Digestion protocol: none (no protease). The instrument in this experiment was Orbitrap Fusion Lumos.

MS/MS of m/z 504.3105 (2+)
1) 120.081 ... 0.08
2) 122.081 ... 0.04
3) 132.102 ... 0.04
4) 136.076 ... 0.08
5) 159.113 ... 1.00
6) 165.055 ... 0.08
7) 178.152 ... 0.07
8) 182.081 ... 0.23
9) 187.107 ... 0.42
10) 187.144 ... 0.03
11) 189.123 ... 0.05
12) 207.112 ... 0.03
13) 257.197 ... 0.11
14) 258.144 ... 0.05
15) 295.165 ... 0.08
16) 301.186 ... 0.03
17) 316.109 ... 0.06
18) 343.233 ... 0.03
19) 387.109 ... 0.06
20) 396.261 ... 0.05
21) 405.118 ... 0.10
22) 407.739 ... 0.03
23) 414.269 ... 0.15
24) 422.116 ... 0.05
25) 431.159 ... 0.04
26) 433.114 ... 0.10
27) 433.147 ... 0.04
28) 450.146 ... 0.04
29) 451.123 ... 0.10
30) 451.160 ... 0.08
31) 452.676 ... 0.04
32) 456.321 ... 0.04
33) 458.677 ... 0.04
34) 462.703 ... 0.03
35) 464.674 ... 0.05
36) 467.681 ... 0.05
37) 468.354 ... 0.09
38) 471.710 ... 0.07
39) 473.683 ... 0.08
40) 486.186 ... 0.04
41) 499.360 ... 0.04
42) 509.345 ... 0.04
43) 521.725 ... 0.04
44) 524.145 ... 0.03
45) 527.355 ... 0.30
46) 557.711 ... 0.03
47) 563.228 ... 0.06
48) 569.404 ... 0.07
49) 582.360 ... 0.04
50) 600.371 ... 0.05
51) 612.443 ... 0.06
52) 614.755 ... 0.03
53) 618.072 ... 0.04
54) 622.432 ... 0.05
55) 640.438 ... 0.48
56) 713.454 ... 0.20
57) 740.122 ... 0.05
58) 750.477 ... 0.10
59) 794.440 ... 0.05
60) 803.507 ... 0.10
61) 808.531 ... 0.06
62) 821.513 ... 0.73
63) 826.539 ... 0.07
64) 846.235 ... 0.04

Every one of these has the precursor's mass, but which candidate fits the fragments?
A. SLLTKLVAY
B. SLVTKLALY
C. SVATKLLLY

C, that is, SVATKLLLY. Counting the matched b and y ions gives 2 for A, 4 for B and 9 for C.

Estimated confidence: 0.99
Peak assignments: a2 (159.113) | y7 (821.513) | b2 (187.107) | y1 (182.081) | b7 (713.454) | int ATKL (414.269) | y6 (750.477) | y7-H2O (803.507) | int KLLL (468.354) | y2 (295.165) | imm Y (136.076) | b8 (826.539) | b8-H2O (808.531) | b6 (600.371) | b3 (258.144) | b6-H2O (582.360) | int TKLL (456.321) | int TKL (343.233) | int ATK (301.186)